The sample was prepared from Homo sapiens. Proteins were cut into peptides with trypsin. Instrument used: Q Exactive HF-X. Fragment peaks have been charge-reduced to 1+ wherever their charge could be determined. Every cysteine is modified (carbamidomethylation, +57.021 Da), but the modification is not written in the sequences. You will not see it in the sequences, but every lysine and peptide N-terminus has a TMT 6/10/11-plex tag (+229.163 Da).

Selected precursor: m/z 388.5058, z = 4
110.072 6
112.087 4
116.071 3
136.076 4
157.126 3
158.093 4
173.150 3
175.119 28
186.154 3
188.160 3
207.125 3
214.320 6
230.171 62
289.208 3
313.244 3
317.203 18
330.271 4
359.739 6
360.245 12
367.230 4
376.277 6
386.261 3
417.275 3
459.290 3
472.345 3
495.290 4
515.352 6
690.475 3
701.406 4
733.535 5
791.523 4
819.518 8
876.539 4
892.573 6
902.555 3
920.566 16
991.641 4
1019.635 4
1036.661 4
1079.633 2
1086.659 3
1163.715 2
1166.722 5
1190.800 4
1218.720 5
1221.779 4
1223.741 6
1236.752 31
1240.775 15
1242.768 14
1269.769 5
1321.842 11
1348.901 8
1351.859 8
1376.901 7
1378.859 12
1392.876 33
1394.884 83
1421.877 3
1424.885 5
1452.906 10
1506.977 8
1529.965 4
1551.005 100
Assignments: {"175.119": "y1 +R", "417.275": "y5^2", "1190.800": "y6 +K", "359.739": "b2^2 +MK", "819.518": "b3 +T", "920.566": "b4 +T", "1019.635": "b5 +V", "1376.901": "b6 +K", "158.093": "y1-NH3", "515.352": "y2-NH3", "902.555": "b4-H2O", "690.475": "a2", "791.523": "a3", "892.573": "a4", "991.641": "a5", "1348.901": "a6", "1551.005": "parent", "112.087": "R-NH3 immonium", "230.171": "intact tag"}
Suggested sequence: MKTTVKR (confidence 90%)
Modified residues: only the fixed ones | Chemical formula: C60[13C]12H130N15[15N]3O16S | Calculated mass: 1549.9947 Da | Precursor mass error: -0.4 ppm | Explained intensity: 42% | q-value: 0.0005 | Protein: ATP-dependent 6-phosphofructokinase, muscle type (PFKM, P08237) | Taxon: Homo sapiens | Neutral mass: 1549.994 Da | Stretches of unproven order: none